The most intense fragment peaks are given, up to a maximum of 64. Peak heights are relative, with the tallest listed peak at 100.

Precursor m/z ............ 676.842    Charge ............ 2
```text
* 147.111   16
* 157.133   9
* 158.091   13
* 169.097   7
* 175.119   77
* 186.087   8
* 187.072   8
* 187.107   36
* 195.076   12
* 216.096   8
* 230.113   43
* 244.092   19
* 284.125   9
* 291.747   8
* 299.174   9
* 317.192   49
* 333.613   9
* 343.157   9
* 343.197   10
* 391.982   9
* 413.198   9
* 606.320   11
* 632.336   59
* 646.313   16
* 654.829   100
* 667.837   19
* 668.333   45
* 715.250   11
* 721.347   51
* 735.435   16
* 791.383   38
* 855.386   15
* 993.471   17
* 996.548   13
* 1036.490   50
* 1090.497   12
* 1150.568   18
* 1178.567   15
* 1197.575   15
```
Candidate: no reliable match
Observed mass: 1351.669 Da

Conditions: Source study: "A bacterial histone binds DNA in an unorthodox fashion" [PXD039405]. Sample conditions: organism: Bdellovibrio bacteriovorus; material: cells; extract: whole cell extract; method: Q Exactive, HCD, 120 min gradient. The protease here was trypsin. Which fragmentation method? HCD.